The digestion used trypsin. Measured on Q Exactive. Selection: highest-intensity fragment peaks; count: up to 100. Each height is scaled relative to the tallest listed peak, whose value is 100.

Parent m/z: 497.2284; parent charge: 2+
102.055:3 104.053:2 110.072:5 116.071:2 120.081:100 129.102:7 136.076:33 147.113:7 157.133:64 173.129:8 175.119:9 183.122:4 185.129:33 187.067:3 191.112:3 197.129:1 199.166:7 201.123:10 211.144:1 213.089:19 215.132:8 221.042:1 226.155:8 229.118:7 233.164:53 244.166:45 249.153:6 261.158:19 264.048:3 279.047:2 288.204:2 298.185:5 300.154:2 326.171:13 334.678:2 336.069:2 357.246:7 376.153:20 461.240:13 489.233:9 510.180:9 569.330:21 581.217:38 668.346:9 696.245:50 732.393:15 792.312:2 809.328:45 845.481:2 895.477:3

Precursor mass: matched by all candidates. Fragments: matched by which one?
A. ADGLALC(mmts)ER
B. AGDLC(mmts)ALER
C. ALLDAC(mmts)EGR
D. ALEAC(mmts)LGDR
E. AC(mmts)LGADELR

Choose C, ALLDAC(mmts)EGR.

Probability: 0.99
Ions assigned:
- 102.055: Imm-E
- 157.133: a2+
- 175.119: y1+
- 185.129: b2+
- 300.154: int(LDA)
- 336.069: int(DAC(mmts))
- 510.180: y4+
- 581.217: y5+
- 696.245: y6+
- 809.328: y7+